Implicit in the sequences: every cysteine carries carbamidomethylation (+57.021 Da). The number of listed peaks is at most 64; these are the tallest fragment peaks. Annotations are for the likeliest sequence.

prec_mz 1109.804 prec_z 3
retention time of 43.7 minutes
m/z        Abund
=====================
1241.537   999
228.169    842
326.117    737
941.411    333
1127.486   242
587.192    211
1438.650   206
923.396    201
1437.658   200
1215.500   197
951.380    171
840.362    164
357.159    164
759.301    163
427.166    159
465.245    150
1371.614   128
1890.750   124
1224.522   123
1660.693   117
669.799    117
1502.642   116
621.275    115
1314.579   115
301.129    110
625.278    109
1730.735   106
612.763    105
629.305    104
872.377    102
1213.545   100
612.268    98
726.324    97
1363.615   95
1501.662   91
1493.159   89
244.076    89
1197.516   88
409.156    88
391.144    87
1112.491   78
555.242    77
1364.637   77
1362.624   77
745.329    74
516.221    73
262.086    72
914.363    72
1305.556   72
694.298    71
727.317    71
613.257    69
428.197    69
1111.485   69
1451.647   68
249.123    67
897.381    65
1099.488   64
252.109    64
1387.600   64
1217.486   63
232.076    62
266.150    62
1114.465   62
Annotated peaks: int CA at 232.08 | int CT-H2O at 244.08 | int TF at 249.12 | int HN at 252.11 | int CT at 262.09 | int WN at 301.13 | y2+ at 326.12 | int PVC at 357.16 | y3-H2O+ at 409.16 | y3+ at 427.17 | int PVCA at 428.20 | b4+ at 465.25 | int NTWN at 516.22 | b9-H2O++ at 555.24 | y4+ at 587.19 | b10-H2O++ at 612.27 | b10-NH3++ at 612.76 | b10++ at 621.28 | b5+ at 625.28 | b11++ at 669.80 | b6+ at 726.32 | b7+ at 840.36 | b8-H2O+ at 923.40 | b8+ at 941.41 | y7+ at 951.38 | y8+ at 1114.47 | b9+ at 1127.49 | a10+ at 1213.55 | y9+ at 1215.50 | b10-NH3+ at 1224.52 | b10+ at 1241.54 | b22-H2O++ at 1305.56 | b22++ at 1314.58 | b12+ at 1437.66 | b12+ 13C at 1438.65 | b25-NH3++ at 1493.16 | b25++ at 1501.66 | y14+ at 1730.74 | y15+ at 1890.75
Proposed sequence: DVLHCTNTWNPVCATDDITYHNICTFC
Estimated probability: 0.99
Intensity explained: 69% | Backbone bonds with an ion: 17 of 26 | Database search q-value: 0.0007 | Protein match: Kazal-like domain-containing protein (LOC106781590, A0A3Q2I1A3) | Taxon: Equus caballus | Termini: one end was not made by the enzyme

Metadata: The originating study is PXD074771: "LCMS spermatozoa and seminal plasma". Biological source: Equus caballus. Sample conditions: material: spermatozoa (semen pellet). Proteolytic enzyme: trypsin. Which instrument and fragmentation? Q Exactive HF and HCD.